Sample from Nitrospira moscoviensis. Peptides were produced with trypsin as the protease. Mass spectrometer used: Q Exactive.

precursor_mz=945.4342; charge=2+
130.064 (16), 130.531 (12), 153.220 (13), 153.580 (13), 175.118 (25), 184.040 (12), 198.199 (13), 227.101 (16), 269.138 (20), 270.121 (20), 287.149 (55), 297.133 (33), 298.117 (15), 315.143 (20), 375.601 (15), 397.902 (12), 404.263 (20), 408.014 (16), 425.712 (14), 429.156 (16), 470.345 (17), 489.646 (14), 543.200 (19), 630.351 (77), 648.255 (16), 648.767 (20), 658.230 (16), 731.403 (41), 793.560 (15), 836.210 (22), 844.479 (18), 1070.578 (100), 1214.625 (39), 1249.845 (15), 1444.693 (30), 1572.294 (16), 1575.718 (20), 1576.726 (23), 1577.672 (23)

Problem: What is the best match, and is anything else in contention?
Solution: QWMDDGSPELTPETKR
Reliability: 99%
Competing matches: none

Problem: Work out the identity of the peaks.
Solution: y1 at 175.12, int. PE at 227.10, a2 at 287.15, b2-H2O at 297.13, b2-NH3 at 298.12, b2 at 315.14, y3 at 404.26, b3-NH3 at 429.16, b4-H2O at 543.20, y5 at 630.35, b5-H2O at 658.23, y6 at 731.40, y7 at 844.48, y9 at 1070.58, y11 at 1214.63, y13 at 1444.69, y14 at 1575.72, y14 13C at 1576.73

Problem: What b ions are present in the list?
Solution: b2.